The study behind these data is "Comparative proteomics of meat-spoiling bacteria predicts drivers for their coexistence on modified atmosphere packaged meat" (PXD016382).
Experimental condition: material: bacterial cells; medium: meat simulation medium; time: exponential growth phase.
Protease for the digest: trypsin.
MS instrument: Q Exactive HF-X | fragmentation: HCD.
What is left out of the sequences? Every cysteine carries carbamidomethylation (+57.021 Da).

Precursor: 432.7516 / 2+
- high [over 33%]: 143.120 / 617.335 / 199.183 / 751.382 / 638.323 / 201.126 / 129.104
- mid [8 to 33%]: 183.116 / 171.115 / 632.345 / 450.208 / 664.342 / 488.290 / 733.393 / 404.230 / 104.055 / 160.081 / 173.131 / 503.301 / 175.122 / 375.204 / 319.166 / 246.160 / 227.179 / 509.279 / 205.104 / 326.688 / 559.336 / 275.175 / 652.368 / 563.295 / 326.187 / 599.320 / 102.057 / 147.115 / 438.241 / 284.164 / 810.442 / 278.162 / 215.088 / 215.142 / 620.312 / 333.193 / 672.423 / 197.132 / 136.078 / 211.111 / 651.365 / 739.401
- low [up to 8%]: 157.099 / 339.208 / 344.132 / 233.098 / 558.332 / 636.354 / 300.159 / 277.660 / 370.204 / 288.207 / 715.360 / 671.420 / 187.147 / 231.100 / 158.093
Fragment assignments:
199.183 a2
638.323 y6
201.126 y2-NH3
129.104 y1-H2O
733.393 y7-H2O
227.179 b2
509.279 y5
275.175 y3
102.057 imm. E
147.115 y1
438.241 y4
620.312 y6-H2O
136.078 imm. Y
211.111 y4-NH3^2+
Potential peptides: {"LLEAYGAK": "secure, 98%"}
Mods: none; Explained intensity: 27%; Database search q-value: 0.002; Protein's organism: Brochothrix thermosphacta; Precursor neutral mass: 863.489 Da; Order not shown by the fragments: G6-A7